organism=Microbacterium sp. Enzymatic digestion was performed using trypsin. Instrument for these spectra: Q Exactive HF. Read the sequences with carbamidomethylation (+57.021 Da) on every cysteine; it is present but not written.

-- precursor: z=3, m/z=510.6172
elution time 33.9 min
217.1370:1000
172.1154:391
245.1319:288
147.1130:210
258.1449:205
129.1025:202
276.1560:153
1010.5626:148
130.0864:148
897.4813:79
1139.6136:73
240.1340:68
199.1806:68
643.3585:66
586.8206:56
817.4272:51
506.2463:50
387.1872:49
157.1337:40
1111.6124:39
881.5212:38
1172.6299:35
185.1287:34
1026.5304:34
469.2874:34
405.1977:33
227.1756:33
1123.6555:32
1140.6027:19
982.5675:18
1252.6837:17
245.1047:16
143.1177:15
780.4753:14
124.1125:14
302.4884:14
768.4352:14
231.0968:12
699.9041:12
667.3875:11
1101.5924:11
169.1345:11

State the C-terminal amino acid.
The residue is lysine (K).

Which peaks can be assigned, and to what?
147.1130 (y1+ +K), 276.1560 (y2+ +E), 405.1977 (y3+ +E), 506.2463 (y4+ +T), 817.4272 (y7+ +PTL), 1101.5924 (y9+ +QR), 1172.6299 (y10+ +A), 586.8206 (y10++), 643.3585 (y11++ +I), 699.9041 (y12++ +L), 245.1319 (b2+ +ML), 129.1025 (y1-H2O+), 130.0864 (y1-NH3+), 258.1449 (y2-H2O+), 387.1872 (y3-H2O+), 217.1370 (a2+), 157.1337 (int(IA-CO)), 185.1287 (int(IA)), 199.1806 (int(LI-CO)), 227.1756 (int(LI)), 231.0968 (int(TE)), 469.2874 (int(IAQR))

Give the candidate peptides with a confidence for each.
- MLIAQRPTLTEEK [99%]

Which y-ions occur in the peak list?
y1, y2, y3, y4, y7, y9, y10, y11 and y12.

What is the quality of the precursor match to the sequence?
That is an error of +1.0 ppm, since the calculated m/z is 510.6167.

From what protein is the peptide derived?
DNA-directed RNA polymerase subunit alpha (rpoA, A0A147EWD2, Microbacterium testaceum), residues 1 to 13; the same sequence is also encoded elsewhere (other genes: 1).

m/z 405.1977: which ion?
m/z 405.1977 = y3+; the last 3 residues (EEK), charge 1+.